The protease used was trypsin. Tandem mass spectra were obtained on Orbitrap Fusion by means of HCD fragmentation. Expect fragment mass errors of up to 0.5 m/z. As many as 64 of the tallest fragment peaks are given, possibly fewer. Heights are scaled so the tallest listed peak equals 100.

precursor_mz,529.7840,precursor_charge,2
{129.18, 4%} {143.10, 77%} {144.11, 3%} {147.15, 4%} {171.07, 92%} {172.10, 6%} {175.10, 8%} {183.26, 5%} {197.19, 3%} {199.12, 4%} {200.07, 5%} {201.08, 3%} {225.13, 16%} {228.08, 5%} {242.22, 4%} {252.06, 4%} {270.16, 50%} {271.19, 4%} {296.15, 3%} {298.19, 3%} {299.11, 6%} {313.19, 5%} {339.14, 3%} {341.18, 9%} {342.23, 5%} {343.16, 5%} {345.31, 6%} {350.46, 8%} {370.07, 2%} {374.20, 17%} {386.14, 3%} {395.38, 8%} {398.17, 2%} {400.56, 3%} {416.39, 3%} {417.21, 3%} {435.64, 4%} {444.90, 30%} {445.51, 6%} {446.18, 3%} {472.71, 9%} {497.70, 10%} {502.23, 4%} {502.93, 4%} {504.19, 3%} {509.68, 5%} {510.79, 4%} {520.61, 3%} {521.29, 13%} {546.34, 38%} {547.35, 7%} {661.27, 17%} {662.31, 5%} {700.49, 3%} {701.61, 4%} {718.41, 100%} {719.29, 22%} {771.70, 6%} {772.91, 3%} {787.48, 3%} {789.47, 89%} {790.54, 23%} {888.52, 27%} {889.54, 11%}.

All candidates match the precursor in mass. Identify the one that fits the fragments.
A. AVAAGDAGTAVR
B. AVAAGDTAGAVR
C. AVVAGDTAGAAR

Answer: C
b and y ions that find a matching peak: 10 for A, 8 for B and 14 for C.

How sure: 0.99
Peak assignments:
  718.41 y8
  171.07 b2
  789.47 y9
  143.10 a2
  270.16 b3
  546.34 y6
  444.90 y10++
  888.52 y10
  790.54 y9 isotope
  719.29 y8 isotope
  374.20 y4
  661.27 y7
  889.54 y10 isotope
  341.18 b4
  175.10 y1
  547.35 y6 isotope
  662.31 y7 isotope
  313.19 a4
  252.06 b3-H2O
  242.22 a3
  398.17 b5